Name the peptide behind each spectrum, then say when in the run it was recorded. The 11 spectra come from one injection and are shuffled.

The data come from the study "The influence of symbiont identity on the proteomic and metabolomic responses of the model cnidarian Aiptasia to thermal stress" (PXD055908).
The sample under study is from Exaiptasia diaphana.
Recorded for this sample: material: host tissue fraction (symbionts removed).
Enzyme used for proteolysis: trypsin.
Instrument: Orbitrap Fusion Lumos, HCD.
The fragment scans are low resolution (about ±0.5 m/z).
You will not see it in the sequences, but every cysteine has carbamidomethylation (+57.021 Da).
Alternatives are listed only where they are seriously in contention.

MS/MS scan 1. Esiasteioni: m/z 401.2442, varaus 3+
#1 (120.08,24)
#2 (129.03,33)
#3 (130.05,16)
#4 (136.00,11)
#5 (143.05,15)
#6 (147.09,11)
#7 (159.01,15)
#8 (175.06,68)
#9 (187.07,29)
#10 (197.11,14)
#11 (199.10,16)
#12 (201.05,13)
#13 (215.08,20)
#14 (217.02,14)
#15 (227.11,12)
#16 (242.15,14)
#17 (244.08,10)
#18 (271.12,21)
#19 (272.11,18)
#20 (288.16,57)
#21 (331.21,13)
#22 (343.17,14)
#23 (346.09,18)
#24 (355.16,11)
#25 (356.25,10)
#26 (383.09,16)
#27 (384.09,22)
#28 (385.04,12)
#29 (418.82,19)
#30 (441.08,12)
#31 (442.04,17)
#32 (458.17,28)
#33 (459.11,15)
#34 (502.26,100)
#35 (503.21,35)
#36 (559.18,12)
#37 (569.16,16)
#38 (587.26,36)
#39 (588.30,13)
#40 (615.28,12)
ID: KLTDELTLIR
Certainty: 0.99
Ions assigned:
175.06  y1
288.16  y2
201.05  y3²⁺
502.26  y4
615.28  y5
242.15  b2
343.17  b3
458.17  b4
587.26  b5
271.12  y2-NH3
503.21  y4 M+1
588.30  b5 M+1
Recorded at 58.4 min

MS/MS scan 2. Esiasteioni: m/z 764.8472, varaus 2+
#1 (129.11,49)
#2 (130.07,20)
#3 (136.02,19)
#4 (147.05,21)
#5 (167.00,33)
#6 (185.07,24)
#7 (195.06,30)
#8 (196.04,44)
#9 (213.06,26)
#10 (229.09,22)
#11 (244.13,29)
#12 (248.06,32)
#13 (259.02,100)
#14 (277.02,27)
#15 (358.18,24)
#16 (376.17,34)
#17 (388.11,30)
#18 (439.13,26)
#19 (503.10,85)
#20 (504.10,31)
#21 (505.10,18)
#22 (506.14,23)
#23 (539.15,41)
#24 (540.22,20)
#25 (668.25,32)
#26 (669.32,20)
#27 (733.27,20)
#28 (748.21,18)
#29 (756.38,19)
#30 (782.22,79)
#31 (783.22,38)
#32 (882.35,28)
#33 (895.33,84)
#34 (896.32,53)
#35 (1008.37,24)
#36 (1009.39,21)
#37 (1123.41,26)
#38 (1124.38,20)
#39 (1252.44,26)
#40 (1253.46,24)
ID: EM[+15.9949]EDLLNEYQTK
Certainty: 0.99
Ions assigned:
147.05  y1
248.06  y2
376.17  y3
539.15  y4
668.25  y5
782.22  y6
895.33  y7
1008.37  y8
1123.41  y9
1252.44  y10
277.02  b2
358.18  y3-H2O
439.13  y7-H2O²⁺
259.02  b2-H2O
503.10  b4-H2O
136.02  imm. Y
504.10  b4-H2O M+1
783.22  y6 M+1
896.32  y7 M+1
1124.38  y9 M+1
1253.46  y10 M+1
Recorded at 50.9 min

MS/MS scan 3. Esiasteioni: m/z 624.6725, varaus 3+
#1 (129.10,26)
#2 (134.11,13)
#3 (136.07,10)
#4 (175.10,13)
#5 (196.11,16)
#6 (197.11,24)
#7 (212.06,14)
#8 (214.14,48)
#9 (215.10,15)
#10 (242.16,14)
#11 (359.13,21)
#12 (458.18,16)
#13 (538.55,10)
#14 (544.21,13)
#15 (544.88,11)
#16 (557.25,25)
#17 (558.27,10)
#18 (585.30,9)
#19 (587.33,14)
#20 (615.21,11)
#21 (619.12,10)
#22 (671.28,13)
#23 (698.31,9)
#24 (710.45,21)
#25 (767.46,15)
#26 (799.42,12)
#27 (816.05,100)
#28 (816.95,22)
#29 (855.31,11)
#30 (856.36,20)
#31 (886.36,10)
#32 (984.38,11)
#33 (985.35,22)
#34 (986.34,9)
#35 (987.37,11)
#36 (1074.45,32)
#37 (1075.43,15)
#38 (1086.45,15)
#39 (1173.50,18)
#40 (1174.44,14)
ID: QIPNFVVSTSKNPVADR
Certainty: 0.99
Ions assigned:
175.10  y1
557.25  y5
671.28  y6
799.42  y7
886.36  y8
987.37  y9
1074.45  y10
359.13  y10³⁺
1173.50  y11
587.33  y11²⁺
710.45  y13²⁺
767.46  y14²⁺
816.05  y15²⁺
242.16  b2
214.14  a2
698.31  b13-NH3²⁺ or b13-H2O²⁺
558.27  y5 M+1
1075.43  y10 M+1
1174.44  y11 M+1
Recorded at 55.1 min

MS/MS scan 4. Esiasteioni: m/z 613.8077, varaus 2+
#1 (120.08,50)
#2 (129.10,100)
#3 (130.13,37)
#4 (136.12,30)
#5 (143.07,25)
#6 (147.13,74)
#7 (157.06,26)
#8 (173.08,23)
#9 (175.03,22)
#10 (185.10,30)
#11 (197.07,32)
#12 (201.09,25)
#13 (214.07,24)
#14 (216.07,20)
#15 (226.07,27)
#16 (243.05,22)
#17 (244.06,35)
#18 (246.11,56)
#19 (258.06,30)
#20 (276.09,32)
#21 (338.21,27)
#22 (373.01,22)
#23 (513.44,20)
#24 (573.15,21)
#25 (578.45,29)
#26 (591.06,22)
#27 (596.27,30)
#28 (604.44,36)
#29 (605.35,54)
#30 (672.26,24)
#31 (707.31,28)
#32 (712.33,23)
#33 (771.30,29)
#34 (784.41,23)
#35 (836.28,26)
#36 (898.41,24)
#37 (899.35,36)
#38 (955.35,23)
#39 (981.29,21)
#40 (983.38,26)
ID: ENFEAFKDVK
Certainty: 0.99
Ions assigned:
147.13  y1
246.11  y2
707.31  y6
836.28  y7
983.38  y8
244.06  b2
591.06  b5
981.29  b8
129.10  y1-H2O
226.07  b2-H2O
373.01  b3-H2O
573.15  b5-H2O
216.07  a2
604.44  p-H2O²⁺
120.08  imm. F
Recorded at 40.4 min

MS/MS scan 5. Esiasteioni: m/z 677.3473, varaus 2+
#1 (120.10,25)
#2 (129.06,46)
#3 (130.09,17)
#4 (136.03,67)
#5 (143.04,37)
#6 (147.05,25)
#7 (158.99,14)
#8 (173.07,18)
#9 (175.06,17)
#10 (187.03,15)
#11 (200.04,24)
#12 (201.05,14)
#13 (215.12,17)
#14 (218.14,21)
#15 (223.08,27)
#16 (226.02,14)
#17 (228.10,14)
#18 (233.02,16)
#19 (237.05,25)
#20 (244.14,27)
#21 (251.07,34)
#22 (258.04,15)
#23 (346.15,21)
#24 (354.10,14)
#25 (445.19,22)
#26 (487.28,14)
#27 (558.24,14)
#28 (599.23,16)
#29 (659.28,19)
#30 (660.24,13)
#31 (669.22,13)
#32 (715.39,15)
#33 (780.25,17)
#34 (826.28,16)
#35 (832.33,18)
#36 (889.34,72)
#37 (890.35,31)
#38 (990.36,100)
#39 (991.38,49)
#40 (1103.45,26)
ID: YSITGNCINIAK
Certainty: 0.99
Ions assigned:
147.05  y1
218.14  y2
445.19  y4
558.24  y5
832.33  y7
889.34  y8
990.36  y9
1103.45  y10
251.07  b2
129.06  y1-H2O
200.04  y2-H2O
233.02  b2-H2O
346.15  b3-H2O
223.08  a2
890.35  y8 M+1
991.38  y9 M+1
Recorded at 52.6 min

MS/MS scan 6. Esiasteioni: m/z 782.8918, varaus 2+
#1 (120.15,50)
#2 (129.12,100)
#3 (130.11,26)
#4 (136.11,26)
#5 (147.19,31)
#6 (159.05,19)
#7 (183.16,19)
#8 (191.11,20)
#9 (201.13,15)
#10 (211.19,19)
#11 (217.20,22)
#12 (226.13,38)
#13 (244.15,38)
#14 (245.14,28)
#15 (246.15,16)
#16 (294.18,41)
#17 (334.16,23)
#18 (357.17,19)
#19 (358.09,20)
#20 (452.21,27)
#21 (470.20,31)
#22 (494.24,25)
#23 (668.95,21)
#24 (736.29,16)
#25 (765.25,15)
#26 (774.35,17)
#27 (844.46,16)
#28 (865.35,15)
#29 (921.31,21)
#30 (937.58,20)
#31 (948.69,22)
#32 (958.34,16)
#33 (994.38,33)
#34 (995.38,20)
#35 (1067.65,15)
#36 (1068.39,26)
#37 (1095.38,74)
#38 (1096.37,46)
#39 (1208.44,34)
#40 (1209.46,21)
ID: [+42.0106]-ADKLTEEEIAEFK
Certainty: 0.99
Ions assigned:
147.19  y1
294.18  y2
494.24  y4
736.29  y6
865.35  y7
994.38  y8
1095.38  y9
1208.44  y10
668.95  y11²⁺
357.17  b3
470.20  b4
958.34  b8
129.12  y1-H2O
211.19  b2-H2O
452.21  b4-H2O
201.13  a2
120.15  imm. F
995.38  y8 M+1
1096.37  y9 M+1
1209.46  y10 M+1
Recorded at 70.6 min

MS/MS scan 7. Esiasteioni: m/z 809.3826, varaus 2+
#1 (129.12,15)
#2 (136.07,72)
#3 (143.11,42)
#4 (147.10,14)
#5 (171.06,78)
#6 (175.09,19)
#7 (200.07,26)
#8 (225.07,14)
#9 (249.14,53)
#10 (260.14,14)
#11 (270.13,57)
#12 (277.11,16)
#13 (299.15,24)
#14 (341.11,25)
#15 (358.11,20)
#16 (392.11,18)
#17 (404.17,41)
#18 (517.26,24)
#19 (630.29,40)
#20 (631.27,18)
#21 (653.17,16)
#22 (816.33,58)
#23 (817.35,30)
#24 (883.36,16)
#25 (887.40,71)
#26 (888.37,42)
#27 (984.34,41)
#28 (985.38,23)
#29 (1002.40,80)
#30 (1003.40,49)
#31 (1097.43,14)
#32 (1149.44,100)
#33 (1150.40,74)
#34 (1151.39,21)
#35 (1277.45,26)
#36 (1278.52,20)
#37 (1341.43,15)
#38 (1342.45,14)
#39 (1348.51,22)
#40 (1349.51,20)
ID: YLDELTTEYDDIK
Certainty: 0.99
Ions assigned:
147.10  y1
260.14  y2
653.17  y5
883.36  y7
984.34  y8
1097.43  y9
1341.43  y11
277.11  b2
392.11  b3
129.12  y1-H2O
358.11  y3-NH3
249.14  a2
985.38  y8 M+1
1342.45  y11 M+1
Recorded at 68.7 min

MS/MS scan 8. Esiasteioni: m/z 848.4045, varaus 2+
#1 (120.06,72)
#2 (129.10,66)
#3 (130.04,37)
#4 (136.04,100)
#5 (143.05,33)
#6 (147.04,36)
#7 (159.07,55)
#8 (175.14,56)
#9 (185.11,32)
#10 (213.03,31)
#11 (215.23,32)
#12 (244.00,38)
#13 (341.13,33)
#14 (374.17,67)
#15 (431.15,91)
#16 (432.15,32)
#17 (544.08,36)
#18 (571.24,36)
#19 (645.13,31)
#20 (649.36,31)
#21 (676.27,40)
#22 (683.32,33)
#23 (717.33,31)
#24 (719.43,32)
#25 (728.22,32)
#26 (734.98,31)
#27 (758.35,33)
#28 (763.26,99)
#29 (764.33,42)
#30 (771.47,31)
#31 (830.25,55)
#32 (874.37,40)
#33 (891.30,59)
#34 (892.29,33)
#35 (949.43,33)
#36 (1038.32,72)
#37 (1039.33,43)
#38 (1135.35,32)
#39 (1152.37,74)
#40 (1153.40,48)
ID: [-17.0265]-QVYGLNFQSSDDAIR
Certainty: 0.99
Ions assigned:
175.14  y1
676.27  y6
763.26  y7
891.30  y8
1038.32  y9
1152.37  y10
374.17  b3
431.15  b4
544.08  b5
341.13  y3-H2O
120.06  imm. F
136.04  imm. Y
432.15  b4 M+1
764.33  y7 M+1
892.29  y8 M+1
1039.33  y9 M+1
1153.40  y10 M+1
Recorded at 82.0 min

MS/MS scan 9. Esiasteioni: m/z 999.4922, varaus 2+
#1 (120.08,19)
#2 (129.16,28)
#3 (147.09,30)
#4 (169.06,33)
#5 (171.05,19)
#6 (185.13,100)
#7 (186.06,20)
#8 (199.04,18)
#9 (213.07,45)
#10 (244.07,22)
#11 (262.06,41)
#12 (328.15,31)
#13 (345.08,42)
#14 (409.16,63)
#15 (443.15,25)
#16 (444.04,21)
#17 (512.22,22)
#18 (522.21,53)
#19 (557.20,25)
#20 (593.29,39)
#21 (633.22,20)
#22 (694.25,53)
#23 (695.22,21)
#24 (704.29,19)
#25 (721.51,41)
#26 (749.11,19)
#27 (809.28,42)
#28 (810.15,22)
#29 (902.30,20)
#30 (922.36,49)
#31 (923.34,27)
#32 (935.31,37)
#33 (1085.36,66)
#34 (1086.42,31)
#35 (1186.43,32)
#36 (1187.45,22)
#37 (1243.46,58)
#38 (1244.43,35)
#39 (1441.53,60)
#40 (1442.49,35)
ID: VIDDNPTGTYLDTALFDK
Certainty: 0.99
Ions assigned:
147.09  y1
262.06  y2
409.16  y3
522.21  y4
593.29  y5
694.25  y6
809.28  y7
922.36  y8
1085.36  y9
1186.43  y10
1243.46  y11
1441.53  y13
721.51  y13²⁺
213.07  b2
328.15  b3
443.15  b4
557.20  b5
129.16  y1-H2O
244.07  y2-H2O
185.13  a2
120.08  imm. F
695.22  y6 M+1
810.15  y7 M+1
923.34  y8 M+1
1086.42  y9 M+1
1187.45  y10 M+1
1244.43  y11 M+1
1442.49  y13 M+1
Recorded at 80.0 min

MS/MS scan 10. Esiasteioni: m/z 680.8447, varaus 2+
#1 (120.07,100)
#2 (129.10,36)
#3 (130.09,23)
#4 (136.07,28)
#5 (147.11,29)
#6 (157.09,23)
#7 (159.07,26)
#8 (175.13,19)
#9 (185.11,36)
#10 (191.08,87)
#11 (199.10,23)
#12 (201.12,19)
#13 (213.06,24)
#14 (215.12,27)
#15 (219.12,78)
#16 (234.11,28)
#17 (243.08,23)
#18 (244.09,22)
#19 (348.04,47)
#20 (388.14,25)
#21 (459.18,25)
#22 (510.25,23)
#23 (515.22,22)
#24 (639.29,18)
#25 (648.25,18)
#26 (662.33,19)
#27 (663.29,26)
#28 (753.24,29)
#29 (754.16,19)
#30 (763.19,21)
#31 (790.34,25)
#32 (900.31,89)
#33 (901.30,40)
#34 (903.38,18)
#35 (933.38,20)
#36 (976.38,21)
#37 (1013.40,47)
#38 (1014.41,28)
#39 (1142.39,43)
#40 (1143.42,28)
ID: AFEIFNEYLSK
Certainty: 0.99
Ions assigned:
147.11  y1
234.11  y2
510.25  y4
639.29  y5
753.24  y6
900.31  y7
1013.40  y8
1142.39  y9
219.12  b2
348.04  b3
129.10  y1-H2O
201.12  b2-H2O
191.08  a2
120.07  imm. F
136.07  imm. Y
901.30  y7 M+1
1143.42  y9 M+1
Recorded at 77.6 min

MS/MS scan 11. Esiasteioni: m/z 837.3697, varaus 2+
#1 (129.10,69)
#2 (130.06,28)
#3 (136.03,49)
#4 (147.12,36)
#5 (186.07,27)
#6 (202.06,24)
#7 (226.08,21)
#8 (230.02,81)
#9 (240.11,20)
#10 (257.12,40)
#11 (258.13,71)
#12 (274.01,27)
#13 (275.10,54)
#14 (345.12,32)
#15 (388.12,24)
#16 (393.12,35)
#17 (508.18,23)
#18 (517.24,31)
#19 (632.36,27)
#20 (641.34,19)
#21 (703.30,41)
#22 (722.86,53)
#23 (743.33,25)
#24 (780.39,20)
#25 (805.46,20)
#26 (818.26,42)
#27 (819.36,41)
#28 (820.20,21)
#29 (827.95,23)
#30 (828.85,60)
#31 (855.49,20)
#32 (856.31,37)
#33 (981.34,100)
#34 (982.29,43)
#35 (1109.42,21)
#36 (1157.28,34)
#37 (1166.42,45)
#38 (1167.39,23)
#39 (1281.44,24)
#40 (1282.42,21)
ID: NDYDGKYDADEIQK
Certainty: 0.99
Ions assigned:
147.12  y1
275.10  y2
388.12  y3
517.24  y4
632.36  y5
703.30  y6
818.26  y7
981.34  y8
1109.42  y9
1166.42  y10
1281.44  y11
641.34  y11²⁺
722.86  y12²⁺
780.39  y13²⁺
230.02  b2
393.12  b3
508.18  b4
856.31  b7
1157.28  b10
129.10  y1-H2O
257.12  y2-H2O
258.13  y2-NH3
202.06  a2
828.85  p-H2O²⁺
136.03  imm. Y
982.29  y8 M+1
1167.39  y10 M+1
1282.42  y11 M+1
Recorded at 34.0 min